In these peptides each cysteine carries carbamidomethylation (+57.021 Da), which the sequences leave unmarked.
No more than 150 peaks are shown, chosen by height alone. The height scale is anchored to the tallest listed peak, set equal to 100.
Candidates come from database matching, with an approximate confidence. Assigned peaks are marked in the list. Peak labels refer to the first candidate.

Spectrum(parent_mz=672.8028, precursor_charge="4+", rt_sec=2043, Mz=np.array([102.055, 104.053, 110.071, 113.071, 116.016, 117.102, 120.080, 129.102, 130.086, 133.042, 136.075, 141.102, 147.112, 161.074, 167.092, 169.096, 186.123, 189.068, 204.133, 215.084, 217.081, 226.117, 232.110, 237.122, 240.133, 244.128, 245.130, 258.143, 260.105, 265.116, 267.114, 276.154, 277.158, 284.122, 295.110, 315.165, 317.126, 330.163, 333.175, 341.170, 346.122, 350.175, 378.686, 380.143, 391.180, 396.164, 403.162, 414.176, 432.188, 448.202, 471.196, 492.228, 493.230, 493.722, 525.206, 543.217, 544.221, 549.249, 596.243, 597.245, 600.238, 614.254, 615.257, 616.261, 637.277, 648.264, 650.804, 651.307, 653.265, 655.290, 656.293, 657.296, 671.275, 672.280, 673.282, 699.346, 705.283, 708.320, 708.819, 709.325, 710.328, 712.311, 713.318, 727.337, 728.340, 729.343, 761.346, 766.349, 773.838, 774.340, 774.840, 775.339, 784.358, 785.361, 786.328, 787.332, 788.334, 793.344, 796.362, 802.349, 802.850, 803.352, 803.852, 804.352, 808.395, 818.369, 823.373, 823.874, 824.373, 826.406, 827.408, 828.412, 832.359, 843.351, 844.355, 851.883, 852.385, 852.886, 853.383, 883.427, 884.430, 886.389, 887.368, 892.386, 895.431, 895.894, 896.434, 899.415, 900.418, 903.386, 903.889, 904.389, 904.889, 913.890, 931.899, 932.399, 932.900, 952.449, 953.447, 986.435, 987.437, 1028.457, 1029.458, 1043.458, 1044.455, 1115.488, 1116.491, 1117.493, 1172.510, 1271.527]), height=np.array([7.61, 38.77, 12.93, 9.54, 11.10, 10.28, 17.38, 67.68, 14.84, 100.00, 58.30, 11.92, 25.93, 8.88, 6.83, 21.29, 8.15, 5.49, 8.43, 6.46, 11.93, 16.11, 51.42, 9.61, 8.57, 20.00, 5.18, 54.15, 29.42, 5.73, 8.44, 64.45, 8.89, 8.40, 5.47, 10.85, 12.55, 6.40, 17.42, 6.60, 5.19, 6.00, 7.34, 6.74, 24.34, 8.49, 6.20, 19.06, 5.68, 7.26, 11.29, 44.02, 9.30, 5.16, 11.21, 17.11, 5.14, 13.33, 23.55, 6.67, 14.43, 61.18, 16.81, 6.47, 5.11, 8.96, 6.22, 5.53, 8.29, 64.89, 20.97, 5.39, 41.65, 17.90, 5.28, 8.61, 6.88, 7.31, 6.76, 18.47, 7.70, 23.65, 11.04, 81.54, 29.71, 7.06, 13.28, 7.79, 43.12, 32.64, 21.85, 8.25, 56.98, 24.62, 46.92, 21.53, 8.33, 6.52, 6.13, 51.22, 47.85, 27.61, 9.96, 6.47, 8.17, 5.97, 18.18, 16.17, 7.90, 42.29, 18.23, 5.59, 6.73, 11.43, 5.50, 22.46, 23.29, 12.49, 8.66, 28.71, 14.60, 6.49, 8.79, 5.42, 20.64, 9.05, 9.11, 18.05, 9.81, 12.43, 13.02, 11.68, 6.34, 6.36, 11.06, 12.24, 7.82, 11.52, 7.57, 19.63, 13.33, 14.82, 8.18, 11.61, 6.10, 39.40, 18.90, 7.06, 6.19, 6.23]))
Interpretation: unassigned

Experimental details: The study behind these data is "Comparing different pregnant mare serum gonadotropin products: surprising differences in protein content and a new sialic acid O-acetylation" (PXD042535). Sample organism: Equus caballus. Experimental condition: material: pregnant mare serum gonadotropin product; product: company B. Proteolysis: trypsin. MS/MS acquired on Q Exactive.